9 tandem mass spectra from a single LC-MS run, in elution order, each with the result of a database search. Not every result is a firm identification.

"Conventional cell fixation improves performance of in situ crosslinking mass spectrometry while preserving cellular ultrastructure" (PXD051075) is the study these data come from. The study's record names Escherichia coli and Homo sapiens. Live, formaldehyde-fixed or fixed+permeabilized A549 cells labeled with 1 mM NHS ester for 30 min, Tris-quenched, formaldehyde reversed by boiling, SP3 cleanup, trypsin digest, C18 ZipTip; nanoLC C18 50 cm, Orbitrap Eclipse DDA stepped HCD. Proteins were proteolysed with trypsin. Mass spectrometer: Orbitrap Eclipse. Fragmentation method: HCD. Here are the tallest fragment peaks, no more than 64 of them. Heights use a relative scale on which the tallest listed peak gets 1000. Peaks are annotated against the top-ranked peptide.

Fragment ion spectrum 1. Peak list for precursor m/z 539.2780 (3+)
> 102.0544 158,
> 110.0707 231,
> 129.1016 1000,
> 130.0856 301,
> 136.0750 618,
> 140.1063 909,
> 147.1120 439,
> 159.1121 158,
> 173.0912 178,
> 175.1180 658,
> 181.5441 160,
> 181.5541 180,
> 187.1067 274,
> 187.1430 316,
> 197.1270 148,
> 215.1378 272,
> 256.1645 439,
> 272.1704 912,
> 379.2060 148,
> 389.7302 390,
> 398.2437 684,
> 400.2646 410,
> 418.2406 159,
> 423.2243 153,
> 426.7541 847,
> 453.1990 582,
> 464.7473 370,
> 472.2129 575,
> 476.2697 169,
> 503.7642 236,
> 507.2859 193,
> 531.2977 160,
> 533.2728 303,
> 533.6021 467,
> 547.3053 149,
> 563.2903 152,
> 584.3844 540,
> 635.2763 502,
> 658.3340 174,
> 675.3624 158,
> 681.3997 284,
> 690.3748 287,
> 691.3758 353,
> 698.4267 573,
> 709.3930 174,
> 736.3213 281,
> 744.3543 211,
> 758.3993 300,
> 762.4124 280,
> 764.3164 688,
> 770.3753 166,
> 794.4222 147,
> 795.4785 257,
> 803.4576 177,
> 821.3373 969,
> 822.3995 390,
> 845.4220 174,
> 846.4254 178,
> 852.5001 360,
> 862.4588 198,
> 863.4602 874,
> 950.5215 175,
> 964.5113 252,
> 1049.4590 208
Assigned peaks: y1 +R at 175.1180; y2 +P at 272.1704; y3 +K at 400.2646; y4 +K[Propionyl] at 584.3844; y5 +N at 698.4267; y6 +P at 795.4785; y6++ at 398.2437; y7 +G at 852.5001; y7++ at 426.7541; b4 at 472.2129; b5 +Y at 635.2763; b6 +E at 764.3164; b7 +G at 821.3373; y5-NH3 at 681.3997; y6-NH3++ at 389.7302; y7-NH3++ at 418.2406; y8-NH3 at 964.5113; a6 at 736.3213; parent-H2O+++ at 533.2728; parent-NH3+++ at 533.6021; immonium E at 102.0544; immonium Y at 136.0750
Best candidate: GREEYEGPNK[Propionyl]KPR
Confidence: fairly confident, 85%
Other candidates: GREEYEGPNKK[Propionyl]PR (doubtful, 5%)
Chemical formula: C69H110N22O23; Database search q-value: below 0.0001; Species: Homo sapiens

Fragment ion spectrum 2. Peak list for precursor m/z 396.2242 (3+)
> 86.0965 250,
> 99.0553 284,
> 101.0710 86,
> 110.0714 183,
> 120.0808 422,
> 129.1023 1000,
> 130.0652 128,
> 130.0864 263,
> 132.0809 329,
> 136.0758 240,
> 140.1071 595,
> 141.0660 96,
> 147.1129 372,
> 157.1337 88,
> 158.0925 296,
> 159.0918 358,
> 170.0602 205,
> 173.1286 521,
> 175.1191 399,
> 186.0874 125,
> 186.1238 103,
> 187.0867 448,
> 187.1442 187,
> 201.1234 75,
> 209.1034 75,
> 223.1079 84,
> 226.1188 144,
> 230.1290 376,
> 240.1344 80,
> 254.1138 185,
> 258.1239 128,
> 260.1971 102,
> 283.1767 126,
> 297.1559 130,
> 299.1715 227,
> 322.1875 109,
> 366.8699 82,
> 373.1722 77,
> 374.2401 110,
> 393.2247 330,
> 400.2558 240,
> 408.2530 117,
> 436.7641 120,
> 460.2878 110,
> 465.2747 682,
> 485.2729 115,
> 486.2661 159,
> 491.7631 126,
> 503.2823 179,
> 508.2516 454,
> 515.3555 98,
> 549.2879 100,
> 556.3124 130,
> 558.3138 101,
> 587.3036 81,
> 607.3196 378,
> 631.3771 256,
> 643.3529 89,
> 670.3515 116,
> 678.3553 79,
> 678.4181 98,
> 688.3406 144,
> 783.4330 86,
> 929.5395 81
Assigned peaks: y1 +K at 147.1129; y2 +L at 260.1971; y3 +N at 374.2401; y4 +E at 503.2823; y5 +K at 631.3771; y6++ +K[Propionyl] at 408.2530; y7++ +G at 436.7641; y8 +G at 929.5395; y8++ at 465.2747; y9++ +W at 558.3138; b2 +AW at 258.1239; y1-H2O at 129.1023; y1-NH3 at 130.0864; y4-H2O at 485.2729; a2 at 230.1290; GGK[Propionyl] internal at 299.1715; K[Propionyl]KEN internal at 556.3124; immonium L/I at 86.0965; immonium W at 159.0918
Best candidate: AWGGK[Propionyl]KENLK
Confidence: fairly confident, 90%
Chemical formula: C54H87N15O15; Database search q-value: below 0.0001; Species: Homo sapiens

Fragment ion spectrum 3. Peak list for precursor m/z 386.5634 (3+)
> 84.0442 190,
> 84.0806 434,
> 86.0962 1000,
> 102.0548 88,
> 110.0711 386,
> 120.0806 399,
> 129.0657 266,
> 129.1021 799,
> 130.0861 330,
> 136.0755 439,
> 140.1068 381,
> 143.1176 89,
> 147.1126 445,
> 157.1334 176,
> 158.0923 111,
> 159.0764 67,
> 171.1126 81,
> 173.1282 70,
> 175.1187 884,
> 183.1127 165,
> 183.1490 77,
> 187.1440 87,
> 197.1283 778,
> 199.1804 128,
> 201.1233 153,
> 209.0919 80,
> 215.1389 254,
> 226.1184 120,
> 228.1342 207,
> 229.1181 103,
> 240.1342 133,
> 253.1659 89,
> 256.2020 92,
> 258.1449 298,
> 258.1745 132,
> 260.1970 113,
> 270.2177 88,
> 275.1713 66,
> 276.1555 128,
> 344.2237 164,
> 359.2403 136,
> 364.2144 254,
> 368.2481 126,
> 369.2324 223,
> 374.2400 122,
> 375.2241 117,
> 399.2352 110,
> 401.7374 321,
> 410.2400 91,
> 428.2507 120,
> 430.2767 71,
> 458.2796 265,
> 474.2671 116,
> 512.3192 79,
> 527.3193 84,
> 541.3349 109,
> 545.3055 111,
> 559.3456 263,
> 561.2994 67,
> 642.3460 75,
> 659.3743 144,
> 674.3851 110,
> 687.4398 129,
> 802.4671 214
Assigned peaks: y1 +K at 147.1126; y2 +E at 276.1555; y3 +V at 375.2241; y4 +K[Propionyl] at 559.3456; y5 +K at 687.4398; y5++ at 344.2237; y6 +D at 802.4671; y6++ at 401.7374; y7++ +L at 458.2796; y1-H2O at 129.1021; y1-NH3 at 130.0861; y2-H2O at 258.1449; y4-H2O at 541.3349; a1 at 102.0548; a2 at 215.1389; DKK[Propionyl] internal at 428.2507; DKK[Propionyl]V internal at 527.3193; immonium E-H2O at 84.0442; immonium K-NH3 at 84.0806; immonium L/I at 86.0962
Best candidate: EILDKK[Propionyl]VEK
Confidence: fairly confident, 90%
Chemical formula: C52H92N12O17; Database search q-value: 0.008

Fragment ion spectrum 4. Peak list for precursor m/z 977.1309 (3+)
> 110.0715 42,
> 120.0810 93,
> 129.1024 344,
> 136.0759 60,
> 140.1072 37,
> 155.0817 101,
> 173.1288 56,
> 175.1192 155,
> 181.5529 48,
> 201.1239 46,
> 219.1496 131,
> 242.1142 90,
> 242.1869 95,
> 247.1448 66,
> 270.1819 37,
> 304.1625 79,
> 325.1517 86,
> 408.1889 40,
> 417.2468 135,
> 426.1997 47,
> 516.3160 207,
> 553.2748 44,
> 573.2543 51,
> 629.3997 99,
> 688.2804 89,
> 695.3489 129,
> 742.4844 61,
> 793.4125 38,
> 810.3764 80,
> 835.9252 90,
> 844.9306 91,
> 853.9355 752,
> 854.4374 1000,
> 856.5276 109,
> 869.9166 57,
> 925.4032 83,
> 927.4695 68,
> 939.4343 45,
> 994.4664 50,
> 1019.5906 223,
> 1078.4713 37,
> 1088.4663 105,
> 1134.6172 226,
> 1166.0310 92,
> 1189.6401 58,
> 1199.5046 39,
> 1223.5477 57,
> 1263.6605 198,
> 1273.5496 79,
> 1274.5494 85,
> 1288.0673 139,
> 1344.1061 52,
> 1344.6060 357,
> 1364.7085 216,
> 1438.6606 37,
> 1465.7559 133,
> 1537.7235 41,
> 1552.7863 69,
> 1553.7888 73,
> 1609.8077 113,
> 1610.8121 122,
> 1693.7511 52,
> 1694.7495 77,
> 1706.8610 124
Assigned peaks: y1 +R at 175.1192; y4 +SYQ at 553.2748; y6 +AA at 695.3489; y7 +D at 810.3764; y8 +D at 925.4032; y9 +Y at 1088.4663; y11 +GQ at 1273.5496; y15 at 1693.7511; y23++ at 1344.1061; b2 +LK at 242.1869; y10-NH3 at 1199.5046; immonium F at 120.0810; immonium Y at 136.0759; y11 iso1 at 1274.5494; y23++ iso1 at 1344.6060; y15 iso1 at 1694.7495
Best candidate: LKLEDFFARN[Deamidated]SYVAGQYDDAASYQR via the M+1 peak
Confidence: fairly confident, 90%
Chemical formula: C131H190N34O43; Species: Homo sapiens

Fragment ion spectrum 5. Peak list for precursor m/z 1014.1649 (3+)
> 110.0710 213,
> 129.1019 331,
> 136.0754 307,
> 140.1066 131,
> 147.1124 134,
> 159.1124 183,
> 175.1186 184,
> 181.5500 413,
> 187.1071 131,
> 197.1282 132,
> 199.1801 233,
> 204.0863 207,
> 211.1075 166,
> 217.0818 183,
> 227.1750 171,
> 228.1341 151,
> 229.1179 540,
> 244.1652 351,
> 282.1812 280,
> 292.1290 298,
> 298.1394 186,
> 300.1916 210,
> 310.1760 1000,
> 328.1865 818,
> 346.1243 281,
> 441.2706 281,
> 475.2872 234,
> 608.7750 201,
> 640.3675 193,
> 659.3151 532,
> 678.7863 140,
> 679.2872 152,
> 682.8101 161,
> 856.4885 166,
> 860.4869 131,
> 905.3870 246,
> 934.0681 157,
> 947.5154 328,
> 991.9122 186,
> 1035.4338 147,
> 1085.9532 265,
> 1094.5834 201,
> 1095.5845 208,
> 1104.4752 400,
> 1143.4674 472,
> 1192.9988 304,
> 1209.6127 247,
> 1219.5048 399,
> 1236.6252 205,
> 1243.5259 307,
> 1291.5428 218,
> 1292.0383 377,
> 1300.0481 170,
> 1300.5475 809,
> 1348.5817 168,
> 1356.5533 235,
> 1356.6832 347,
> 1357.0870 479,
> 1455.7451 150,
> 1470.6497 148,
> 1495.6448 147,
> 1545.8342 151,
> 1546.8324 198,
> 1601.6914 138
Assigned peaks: y1 +K at 147.1124; y2 +P at 244.1652; y6 at 640.3675; y12 at 1236.6252; y15 +PVL at 1545.8342; b2 +YQ at 292.1290; b10++ at 608.7750; y1-H2O at 129.1019; immonium H at 110.0710; immonium Y at 136.0754; y15 iso1 at 1546.8324
Best candidate: YQC[Carbamidomethyl]VKLN[Deamidated]DGHFMPVLGFGTYAPAEVPK via the M+1 peak
Confidence: tentative, 50%
Other candidates: other (tentative, 50%)

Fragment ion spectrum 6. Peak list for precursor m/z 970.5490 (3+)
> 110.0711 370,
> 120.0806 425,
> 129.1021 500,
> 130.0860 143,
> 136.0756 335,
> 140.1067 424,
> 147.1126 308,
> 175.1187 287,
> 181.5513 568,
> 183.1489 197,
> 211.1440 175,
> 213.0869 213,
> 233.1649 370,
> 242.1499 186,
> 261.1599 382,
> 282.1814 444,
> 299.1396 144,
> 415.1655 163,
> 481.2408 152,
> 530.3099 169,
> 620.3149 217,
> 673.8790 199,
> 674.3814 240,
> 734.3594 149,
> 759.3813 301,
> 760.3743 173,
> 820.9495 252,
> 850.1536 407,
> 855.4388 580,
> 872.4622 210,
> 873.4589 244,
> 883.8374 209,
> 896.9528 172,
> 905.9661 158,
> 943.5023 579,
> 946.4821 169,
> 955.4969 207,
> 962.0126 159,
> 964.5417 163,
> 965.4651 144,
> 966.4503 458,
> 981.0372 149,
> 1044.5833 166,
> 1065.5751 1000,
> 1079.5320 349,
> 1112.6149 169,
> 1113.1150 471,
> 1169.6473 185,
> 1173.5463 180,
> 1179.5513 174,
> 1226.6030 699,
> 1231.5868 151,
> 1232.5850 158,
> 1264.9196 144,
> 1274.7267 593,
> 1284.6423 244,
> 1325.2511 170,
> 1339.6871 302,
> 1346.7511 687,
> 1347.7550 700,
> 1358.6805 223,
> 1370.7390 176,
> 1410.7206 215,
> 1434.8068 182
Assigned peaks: y1 +R at 175.1187; y7 at 855.4388; y9 +PI at 1065.5751; y11 +PK[Carbamidomethyl] at 1347.7550; y11++ at 674.3814; y17++ at 1044.5833; y18++ +H at 1113.1150; y19++ +L at 1169.6473; y21++ +PL at 1274.7267; y21+++ at 850.1536; y22++ +T at 1325.2511; y22+++ at 883.8374; b2 +IF at 261.1599; b12 at 1434.8068; a2 at 233.1649; parent-H2O+++ at 964.5417; immonium H at 110.0711; immonium F at 120.0806; immonium Y at 136.0756
Best candidate: IFTPLLHQIELEKPK[Carbamidomethyl]PIPYIYGSR
Confidence: tentative, 40%
Other candidates: other (tentative, 60%)

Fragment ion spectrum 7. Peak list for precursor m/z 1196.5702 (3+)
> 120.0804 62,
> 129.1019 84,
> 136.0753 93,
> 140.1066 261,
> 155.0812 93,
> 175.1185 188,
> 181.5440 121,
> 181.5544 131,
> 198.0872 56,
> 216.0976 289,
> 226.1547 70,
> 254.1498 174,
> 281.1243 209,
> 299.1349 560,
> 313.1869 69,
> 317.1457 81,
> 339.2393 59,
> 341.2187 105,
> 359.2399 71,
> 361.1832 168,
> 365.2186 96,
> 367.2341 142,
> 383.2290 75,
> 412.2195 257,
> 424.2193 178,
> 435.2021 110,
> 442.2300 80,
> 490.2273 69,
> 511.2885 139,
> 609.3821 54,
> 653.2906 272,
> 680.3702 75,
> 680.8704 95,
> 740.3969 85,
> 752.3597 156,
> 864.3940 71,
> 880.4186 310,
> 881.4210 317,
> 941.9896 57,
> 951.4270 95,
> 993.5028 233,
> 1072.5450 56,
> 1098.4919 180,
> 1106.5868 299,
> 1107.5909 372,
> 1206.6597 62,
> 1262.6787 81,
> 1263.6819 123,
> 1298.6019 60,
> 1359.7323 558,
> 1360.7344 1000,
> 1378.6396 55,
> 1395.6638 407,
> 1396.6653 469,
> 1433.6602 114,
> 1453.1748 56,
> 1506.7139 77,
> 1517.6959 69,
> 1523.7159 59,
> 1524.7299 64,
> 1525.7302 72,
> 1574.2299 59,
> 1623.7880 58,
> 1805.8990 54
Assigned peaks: y1 +R at 175.1185; y3 +EM at 435.2021; y7 at 864.3940; y8 +S at 951.4270; y9 +F at 1098.4919; y12 +PTV at 1395.6638; y13 +Q at 1523.7159; b4 at 442.2300; b12 at 1298.6019; y12-NH3 at 1378.6396; y13-NH3 at 1506.7139; b4-H2O at 424.2193; immonium F at 120.0804; immonium Y at 136.0753; y12 iso1 at 1396.6653; y13 iso1 at 1524.7299; y13 iso2 at 1525.7302
Best candidate: EGAK[Propionyl]LEC[Carbamidomethyl]GGGPWGNKGYFVQPTVFSNVTDEMR via the M+1 peak
Confidence: doubtful, 35%
Other candidates: other (leaning, 65%)

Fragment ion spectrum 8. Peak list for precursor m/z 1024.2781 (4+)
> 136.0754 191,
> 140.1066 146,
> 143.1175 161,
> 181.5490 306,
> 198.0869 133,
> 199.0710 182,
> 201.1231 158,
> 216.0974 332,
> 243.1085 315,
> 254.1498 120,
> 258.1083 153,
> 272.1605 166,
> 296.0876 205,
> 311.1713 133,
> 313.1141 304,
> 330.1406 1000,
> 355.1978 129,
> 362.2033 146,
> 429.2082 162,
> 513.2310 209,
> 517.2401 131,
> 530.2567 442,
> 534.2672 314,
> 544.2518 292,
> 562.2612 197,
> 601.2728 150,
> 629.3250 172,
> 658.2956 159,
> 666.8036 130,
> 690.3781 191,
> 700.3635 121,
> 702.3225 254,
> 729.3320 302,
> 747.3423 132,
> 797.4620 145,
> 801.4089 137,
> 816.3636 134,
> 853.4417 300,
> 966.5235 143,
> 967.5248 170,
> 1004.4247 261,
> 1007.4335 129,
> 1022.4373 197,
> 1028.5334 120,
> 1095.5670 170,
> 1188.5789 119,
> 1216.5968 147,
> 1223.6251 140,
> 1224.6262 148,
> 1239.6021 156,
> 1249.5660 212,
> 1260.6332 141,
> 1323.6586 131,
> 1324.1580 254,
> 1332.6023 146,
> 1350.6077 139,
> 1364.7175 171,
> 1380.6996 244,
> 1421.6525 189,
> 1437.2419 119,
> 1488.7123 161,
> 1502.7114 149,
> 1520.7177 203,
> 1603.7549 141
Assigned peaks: y3 +QSK at 362.2033; y6 +SQI at 690.3781; y7 +Y at 853.4417; y8 +I at 966.5235; y9 +E at 1095.5670; y10 +Q at 1223.6251; b3 +GIT at 272.1605; b3-H2O at 254.1498; b4-H2O at 311.1713; a2 at 143.1175; immonium Y at 136.0754; y8 iso1 at 967.5248; y10 iso1 at 1224.6262
Best candidate: GITGVEDK[Propionyl]ESWHGKPLPK[Propionyl]NMAEQIIQEIYSQIQSK
Confidence: doubtful, 15%
Other candidates: GITGVEDK[Propionyl]ESWHGK[Propionyl]PLPKNMAEQIIQEIYSQIQSK (doubtful, 10%); GITGVEDKESWHGK[Propionyl]PLPK[Propionyl]NMAEQIIQEIYSQIQSK (doubtful, 5%); other (leaning, 70%)

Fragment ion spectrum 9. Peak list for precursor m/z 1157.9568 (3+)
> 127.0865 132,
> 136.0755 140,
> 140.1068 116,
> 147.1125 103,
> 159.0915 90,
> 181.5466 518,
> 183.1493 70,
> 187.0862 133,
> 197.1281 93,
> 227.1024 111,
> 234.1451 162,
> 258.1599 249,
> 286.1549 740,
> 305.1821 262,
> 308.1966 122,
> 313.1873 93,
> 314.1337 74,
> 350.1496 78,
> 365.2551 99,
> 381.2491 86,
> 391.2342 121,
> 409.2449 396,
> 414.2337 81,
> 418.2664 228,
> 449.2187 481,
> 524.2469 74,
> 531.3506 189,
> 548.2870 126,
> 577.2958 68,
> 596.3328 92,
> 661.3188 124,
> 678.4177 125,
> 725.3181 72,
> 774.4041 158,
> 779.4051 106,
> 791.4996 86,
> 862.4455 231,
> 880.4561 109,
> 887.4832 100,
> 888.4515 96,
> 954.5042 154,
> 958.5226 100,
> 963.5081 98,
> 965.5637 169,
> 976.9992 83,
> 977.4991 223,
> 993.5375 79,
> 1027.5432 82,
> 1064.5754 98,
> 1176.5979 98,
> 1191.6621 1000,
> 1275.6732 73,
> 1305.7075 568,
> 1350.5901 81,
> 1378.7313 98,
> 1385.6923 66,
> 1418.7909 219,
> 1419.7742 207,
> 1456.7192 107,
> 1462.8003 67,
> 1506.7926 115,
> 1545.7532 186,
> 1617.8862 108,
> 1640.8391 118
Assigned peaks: y1 +K at 147.1125; y2 +S at 234.1451; y3 +A at 305.1821; y4 +I at 418.2664; y5 +I at 531.3506; y6 +F at 678.4177; y7 +L at 791.4996; y9 +SS at 965.5637; y11 +PE at 1191.6621; y11++ at 596.3328; y12 +N at 1305.7075; y13 +L at 1418.7909; y15 +AQ at 1617.8862; y27++ at 1462.8003; b2 +VW at 286.1549; b3 +Y at 449.2187; b4 +V at 548.2870; b7 +SNI at 862.4455; b12 at 1385.6923; b13 +A at 1456.7192; b14 +K[Propionyl] at 1640.8391; b17++ +TLA at 963.5081; b18++ +Q at 1027.5432; b17-H2O++ at 954.5042; a2 at 258.1599; PE internal at 227.1024; LAQ internal at 313.1873; PES internal at 314.1337; WY internal at 350.1496; VSNI internal at 414.2337; PESSLF internal at 661.3188; immonium Y at 136.0755; immonium W at 159.0915
Best candidate: VWYVSNIDGTHIAK[Propionyl]TLAQLNPESSLFIIASK
Confidence: fairly confident, 90%
Chemical formula: C160H251N39O47; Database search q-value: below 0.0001; Species: Homo sapiens